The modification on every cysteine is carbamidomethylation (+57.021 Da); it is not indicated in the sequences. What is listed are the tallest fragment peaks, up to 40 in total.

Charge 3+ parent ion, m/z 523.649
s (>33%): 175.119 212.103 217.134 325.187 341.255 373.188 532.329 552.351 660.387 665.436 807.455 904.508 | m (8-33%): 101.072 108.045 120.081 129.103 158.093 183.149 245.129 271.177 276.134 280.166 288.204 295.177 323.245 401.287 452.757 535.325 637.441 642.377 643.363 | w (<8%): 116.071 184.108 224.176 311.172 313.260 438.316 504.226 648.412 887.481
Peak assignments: y1 +R = 175.119; y2 +L = 288.204; y3 +L = 401.287; y4 +M = 532.329; y5 +Q = 660.387; y6 +F = 807.455; y7 +P = 904.508; y7(2+) = 452.757; b3 +KLV = 341.255; b5 +PN = 552.351; b6 +I = 665.436; y1-NH3 = 158.093; y2-NH3 = 271.177; y5-NH3 = 643.363; y7-NH3 = 887.481; b2-H2O = 224.176; b3-H2O = 323.245; b5-NH3 = 535.325; b6-NH3 = 648.412; a3 = 313.260; a6 = 637.441; internal PN-CO = 184.108; internal PN = 212.103; internal PF-CO = 217.134; internal PF = 245.129; internal FQ = 276.134; internal VPN = 311.172; internal PNI = 325.187; internal PFQ = 373.188; internal PFQM = 504.226; imm Q = 101.072; imm F = 120.081
Proposed peptide: KLVPNIPFQMLLR
Reliability: 99%
Modifications: none
Monoisotopic mass: 1567.9272 Da
From protein: Pyruvate carboxylase (suc, Q7SHV6)
Stretches of unproven order: K1-V3, P4-N5

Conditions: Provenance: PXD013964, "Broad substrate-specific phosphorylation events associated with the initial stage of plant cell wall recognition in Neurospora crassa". The specimen is from Neurospora crassa. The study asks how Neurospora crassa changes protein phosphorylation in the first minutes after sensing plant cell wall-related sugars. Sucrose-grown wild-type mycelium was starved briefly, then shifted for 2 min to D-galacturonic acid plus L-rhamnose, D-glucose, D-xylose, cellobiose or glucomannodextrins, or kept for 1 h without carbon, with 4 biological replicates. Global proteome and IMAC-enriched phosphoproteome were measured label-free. The sample: strain: FGSC 2489; genotype: wild type; medium: Vogel's salts, pre-grown on 2% sucrose; treatment: D-galacturonic acid + L-rhamnose; dose: 1 mM each; time: 2 minute. Enzyme: trypsin. Acquired on Q Exactive.